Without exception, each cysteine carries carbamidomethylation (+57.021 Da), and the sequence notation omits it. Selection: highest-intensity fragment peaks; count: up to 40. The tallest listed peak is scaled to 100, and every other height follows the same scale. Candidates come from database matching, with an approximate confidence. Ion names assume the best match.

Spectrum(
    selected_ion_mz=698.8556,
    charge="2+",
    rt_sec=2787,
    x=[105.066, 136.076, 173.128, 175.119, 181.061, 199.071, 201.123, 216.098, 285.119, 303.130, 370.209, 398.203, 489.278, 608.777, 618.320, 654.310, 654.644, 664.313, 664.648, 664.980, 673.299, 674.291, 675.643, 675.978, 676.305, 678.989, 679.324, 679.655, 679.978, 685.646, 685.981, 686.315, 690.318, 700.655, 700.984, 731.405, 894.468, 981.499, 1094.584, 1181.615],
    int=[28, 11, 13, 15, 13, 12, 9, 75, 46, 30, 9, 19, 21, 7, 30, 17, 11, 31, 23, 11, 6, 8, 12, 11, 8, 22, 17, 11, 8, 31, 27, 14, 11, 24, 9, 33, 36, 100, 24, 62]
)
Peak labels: 175.119 (y1); 489.278 (y4); 618.320 (y5); 731.405 (y6); 894.468 (y7); 981.499 (y8); 1094.584 (y9); 1181.615 (y10); 216.098 (b2); 303.130 (b3); 199.071 (b2-NH3); 285.119 (b3-H2O); 398.203 (b4-H2O); 173.128 (internal SI-CO); 201.123 (internal SI); 136.076 (immonium Y)
Interpretation: SQSISYLESQVR
Certainty: high, 99%
Modified residues: none | Chemical formula: C59H97N17O22 | Bond coverage: 8 of 11 | Organism: Synechocystis sp. | Cleavage: one end was not made by the enzyme | Order not shown by the fragments: S1-Q2, S9-V11

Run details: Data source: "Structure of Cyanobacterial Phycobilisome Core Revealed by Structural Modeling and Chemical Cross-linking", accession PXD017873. The sample derives from Synechocystis sp. PCC 6803 substr. GT-S. Sample details: treatment: BS3 chemical cross-linking. Proteolytic enzyme: trypsin. The measurements were made on Q Exactive HF.